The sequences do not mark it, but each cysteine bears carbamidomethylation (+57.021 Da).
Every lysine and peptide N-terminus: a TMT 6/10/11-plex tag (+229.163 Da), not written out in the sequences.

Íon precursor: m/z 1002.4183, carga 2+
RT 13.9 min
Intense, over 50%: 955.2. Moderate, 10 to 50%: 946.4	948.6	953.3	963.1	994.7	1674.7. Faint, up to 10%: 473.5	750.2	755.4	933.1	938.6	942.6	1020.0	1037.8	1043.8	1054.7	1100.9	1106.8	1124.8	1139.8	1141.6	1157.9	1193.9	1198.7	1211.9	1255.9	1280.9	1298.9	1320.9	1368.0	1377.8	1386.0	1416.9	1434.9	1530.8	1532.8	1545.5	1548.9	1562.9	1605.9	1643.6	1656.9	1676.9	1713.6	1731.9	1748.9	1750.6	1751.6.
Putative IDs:
1. NQGGYGGSSSSSSYGS[+79.9663]GR: good
Modifications: phosphorylation on S16 | Molecular formula: C74[13C]4H120N24[15N]O35P | Backbone bonds with an ion: 9 of 17 | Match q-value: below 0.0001 | Order not fixed by the main ion series: N1-Q2, G3-Y5, G6-S9, S16-R18
Peak assignments: 1255.9 [y13] | 1532.8 [y16] | 1037.8 [b9] | 1124.8 [b10] | 1211.9 [b11] | 1298.9 [b12] | 1386.0 [b13] | 1548.9 [b14] | 1605.9 [b15] | 1043.8 [y11-H3PO4] | 1157.9 [y13-H3PO4] | 1320.9 [y14-H3PO4] | 1377.8 [y15-H3PO4] | 1434.9 [y16-H3PO4] | 1562.9 [y17-H3PO4] | 1106.8 [b10-H2O] | 1530.8 [b14-H2O] | 1731.9 [b17-H3PO4] | 953.3 [parent-H3PO4++]

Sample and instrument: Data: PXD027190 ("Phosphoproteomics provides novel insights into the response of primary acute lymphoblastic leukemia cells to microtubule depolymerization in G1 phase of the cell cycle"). The origin of the sample is Homo sapiens. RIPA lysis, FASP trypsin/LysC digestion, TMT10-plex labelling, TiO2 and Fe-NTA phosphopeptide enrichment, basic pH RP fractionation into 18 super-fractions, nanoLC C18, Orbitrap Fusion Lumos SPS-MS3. Conditions of this sample: strain: ALL-5 primary acute lymphoblastic leukemia cells; material: cells (G1 phase, elutriated); health: acute lymphoblastic leukemia; medium: Iscove's Modified Dulbecco's Medium with supplements; extract: phosphopeptide enriched (TiO2 and Fe-NTA). Peptides were generated by digestion with trypsin. Mass spectrometer: Orbitrap Fusion Lumos. Expect fragment mass errors of up to 0.5 m/z.